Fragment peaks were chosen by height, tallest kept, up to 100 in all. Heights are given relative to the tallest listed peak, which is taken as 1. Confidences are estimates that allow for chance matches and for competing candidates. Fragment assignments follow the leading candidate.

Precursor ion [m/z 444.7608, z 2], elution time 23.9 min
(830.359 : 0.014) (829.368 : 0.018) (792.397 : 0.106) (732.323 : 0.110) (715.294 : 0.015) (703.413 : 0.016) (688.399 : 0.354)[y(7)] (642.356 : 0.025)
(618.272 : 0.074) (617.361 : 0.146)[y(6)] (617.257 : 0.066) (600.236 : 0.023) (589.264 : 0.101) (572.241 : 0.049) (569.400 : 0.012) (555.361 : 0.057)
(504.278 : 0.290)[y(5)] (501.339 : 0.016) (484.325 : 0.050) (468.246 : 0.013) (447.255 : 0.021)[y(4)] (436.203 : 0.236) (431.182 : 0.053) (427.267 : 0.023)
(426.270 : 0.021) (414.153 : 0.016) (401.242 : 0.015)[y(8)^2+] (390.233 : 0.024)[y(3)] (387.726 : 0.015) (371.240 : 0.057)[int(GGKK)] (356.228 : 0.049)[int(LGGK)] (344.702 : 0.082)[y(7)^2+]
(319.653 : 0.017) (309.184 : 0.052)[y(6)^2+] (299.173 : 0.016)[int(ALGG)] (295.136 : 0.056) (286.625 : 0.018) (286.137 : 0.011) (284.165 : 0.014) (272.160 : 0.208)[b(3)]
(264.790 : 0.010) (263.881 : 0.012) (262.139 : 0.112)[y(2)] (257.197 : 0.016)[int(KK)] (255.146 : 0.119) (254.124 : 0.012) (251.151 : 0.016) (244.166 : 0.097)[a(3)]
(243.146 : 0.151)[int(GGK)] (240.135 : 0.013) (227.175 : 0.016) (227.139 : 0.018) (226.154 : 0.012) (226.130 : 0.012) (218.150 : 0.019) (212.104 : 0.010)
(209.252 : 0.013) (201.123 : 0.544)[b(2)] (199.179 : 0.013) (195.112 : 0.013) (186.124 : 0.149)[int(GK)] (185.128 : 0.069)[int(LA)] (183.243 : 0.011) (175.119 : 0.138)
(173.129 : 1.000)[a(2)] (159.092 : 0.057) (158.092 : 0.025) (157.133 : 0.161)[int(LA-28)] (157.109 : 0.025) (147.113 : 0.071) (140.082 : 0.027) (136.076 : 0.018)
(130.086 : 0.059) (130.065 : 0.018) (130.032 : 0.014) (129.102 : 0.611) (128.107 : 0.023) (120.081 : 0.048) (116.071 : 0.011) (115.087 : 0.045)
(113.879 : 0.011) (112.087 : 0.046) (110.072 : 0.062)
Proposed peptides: {"SLALGGKKD": "99%"}
Mods: none
Theoretical neutral mass: 887.5076 Da
Precursor error: -0.7 ppm
Explained intensity: 56%
Bond coverage: 7 of 8
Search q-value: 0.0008
Protein: Pyrroline-5-carboxylate reductase 2 (PYCR2, Q96C36)
Position in protein: 312-320
Species: Homo sapiens
Observed mass: 887.507 Da
Stretches of unproven order: K8-D9

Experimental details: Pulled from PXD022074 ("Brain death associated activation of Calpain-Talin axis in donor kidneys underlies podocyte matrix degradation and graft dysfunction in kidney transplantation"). Sample organism: Homo sapiens. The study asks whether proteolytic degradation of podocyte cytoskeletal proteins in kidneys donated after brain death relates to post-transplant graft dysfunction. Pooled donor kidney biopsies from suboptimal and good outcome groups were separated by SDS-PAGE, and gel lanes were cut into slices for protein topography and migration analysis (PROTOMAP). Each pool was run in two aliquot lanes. Sample details: run type: fraction series; material: kidney cortex biopsy, pooled; fraction: gel slice 17. Peptides were generated by digestion with trypsin. Source instrument: Q Exactive HF.